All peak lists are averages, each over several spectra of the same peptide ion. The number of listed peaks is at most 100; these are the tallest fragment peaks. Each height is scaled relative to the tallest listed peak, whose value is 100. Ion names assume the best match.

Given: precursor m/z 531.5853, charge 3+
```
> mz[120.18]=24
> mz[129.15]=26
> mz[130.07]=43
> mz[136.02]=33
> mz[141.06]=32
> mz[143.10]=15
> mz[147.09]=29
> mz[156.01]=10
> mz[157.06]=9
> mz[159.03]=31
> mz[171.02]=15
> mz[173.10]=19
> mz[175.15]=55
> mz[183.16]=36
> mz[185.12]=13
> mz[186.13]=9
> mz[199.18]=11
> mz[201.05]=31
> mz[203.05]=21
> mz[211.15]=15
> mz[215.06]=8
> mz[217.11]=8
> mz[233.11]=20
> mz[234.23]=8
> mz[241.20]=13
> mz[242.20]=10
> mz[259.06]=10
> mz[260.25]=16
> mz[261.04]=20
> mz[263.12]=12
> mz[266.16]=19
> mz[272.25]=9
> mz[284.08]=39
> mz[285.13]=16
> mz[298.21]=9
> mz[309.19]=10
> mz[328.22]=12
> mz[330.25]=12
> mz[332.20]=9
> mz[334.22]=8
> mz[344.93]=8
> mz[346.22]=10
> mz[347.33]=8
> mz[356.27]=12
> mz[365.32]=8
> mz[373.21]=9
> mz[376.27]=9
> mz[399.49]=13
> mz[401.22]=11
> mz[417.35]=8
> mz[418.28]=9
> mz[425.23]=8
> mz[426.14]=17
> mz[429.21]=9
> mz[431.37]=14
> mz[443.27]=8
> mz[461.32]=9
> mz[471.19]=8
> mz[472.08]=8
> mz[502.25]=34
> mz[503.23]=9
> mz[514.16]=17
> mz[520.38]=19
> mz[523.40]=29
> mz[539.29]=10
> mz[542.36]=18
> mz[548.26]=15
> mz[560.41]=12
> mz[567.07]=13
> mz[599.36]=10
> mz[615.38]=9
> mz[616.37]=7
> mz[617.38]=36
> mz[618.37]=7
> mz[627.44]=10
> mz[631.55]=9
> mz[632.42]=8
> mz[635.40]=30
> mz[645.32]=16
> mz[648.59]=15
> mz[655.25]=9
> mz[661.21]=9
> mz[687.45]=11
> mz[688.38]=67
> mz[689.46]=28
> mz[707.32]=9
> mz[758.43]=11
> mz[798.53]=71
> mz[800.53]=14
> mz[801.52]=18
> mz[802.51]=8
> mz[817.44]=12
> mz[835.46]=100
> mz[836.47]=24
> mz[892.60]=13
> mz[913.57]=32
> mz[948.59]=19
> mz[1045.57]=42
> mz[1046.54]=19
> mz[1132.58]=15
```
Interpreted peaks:
mz,ion
147.09,y1
284.08,y2
431.37,y3
502.25,y4
617.38,y5
309.19,y5 2+
688.38,y6
344.93,y6 2+
835.46,y7
418.28,y7 2+
948.59,y8
1045.57,y9
523.40,y9 2+
1132.58,y10
567.07,y10 2+
631.55,y11 2+
203.05,b2
332.20,b3
548.26,b5
645.32,b6
758.43,b7
655.25,b12 2+
129.15,y1-H2O
130.07,y1-NH3
266.16,y2-H2O
185.12,b2-H2O
443.27,b4-H2O
175.15,a2
120.18,imm F
503.23,y4 M+1
618.37,y5 M+1
689.46,y6 M+1
836.47,y7 M+1
1046.54,y9 M+1
Top hit: MAEESPIFADAFHK
How sure: very strong, 99%
PTMs: none; Chemical formula: C72H105N17O22S

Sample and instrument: The sample was prepared from Zea mays. The spectra were recorded with HCD fragmentation. Fragment masses are of low resolution, good to about 0.5 m/z.